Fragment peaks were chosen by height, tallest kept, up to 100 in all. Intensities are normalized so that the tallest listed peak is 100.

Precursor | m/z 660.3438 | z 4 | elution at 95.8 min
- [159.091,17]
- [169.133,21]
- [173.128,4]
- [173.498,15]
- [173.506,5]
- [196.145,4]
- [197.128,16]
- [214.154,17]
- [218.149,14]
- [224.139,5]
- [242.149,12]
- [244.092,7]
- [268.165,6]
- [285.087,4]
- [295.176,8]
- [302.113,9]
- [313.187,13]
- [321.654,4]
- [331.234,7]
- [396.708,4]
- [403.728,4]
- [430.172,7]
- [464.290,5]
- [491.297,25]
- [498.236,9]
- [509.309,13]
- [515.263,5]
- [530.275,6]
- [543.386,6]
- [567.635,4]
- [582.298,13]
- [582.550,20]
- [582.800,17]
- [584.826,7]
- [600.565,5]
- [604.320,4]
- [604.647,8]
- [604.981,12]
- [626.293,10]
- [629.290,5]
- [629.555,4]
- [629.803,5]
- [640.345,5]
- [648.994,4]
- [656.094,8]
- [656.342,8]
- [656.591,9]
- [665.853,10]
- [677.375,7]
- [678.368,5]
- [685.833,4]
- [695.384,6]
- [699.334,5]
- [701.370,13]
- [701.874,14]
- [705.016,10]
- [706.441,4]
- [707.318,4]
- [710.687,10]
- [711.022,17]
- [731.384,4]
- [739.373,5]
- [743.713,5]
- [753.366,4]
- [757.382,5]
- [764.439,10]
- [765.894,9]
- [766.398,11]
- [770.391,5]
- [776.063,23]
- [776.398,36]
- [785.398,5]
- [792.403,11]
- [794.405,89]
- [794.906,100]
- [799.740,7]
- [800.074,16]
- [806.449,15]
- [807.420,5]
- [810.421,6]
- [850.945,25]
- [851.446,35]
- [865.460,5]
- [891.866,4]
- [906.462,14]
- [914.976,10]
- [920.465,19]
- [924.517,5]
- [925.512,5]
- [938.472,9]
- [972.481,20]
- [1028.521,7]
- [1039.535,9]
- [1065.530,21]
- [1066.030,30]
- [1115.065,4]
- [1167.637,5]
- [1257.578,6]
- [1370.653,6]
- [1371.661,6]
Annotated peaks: y2 218.149 | y3 331.234 | y5 543.386 | y8 924.517 | y9 1039.535 | y10 1167.637 | y11^2 665.853 | y12^2 701.370 | y13^2 765.894 | y14^2 794.405 | y15^2 850.945 | y15^3 567.635 | y16^2 914.976 | y17^2 972.481 | y18^2 1065.530 | y18^3 710.687 | y19^2 1115.065 | y19^3 743.713 | y20^3 776.063 | y20^4 582.298 | y21^3 799.740 | b2 242.149 | b3 313.187 | b5 509.309 | b6 695.384 | b7 810.421 | b8 938.472 | b18^3 699.334 | y13-NH3^2 757.382 | y14-H2O^2 785.398 | y16-NH3^2 906.462 | b2-H2O 224.139 | b3-H2O 295.176 | b5-H2O 491.297 | b6-H2O 677.375 | b6-NH3 678.368 | b7-H2O 792.403 | b8-H2O 920.465 | a2 214.154 | precursor-NH3^4 656.094 | internal PV-CO 169.133 | internal PV 197.128 | internal DQ 244.092 | internal APV 268.165 | internal WD 302.113 | internal WDQ 430.172 | internal PVWD 498.236 | internal PVWDQ 626.293 | internal PVWDQL 739.373 | imm W 159.091 | y20^4 13C 582.550 | y20^4 13C2 582.800 | precursor-NH3^4 13C 656.342 | precursor-NH3^4 13C2 656.591 | y12^2 13C 701.874 | y18^3 13C 711.022 | y13^2 13C 766.398 | y20^3 13C 776.398 | y14^2 13C 794.906 | y21^3 13C 800.074 | y15^2 13C 851.446 | y8 13C 925.512 | y18^2 13C 1066.030
Sequence: QLAPVWDQLGEAYKDHEDIVIAK
Estimated confidence: very strong, 99%
Mods: none; Elemental formula: C120H184N30O37; Monoisotopic mass: 2637.3439 Da; Error: +0.8 ppm; Explained intensity: 81%; Bonds covered: 17 of 22; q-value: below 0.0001; Measured neutral mass: 2637.346 Da; Residues the ladder does not order: Q1-L2, H16-D18, I19-V20, A22-K23

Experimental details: Species sampled: Sus scrofa. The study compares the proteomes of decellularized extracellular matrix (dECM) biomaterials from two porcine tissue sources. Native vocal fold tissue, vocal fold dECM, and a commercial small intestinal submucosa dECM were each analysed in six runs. Experimental condition: material: vocal fold; treatment: decellularized. The protease here was trypsin. The spectra were recorded on Orbitrap Fusion.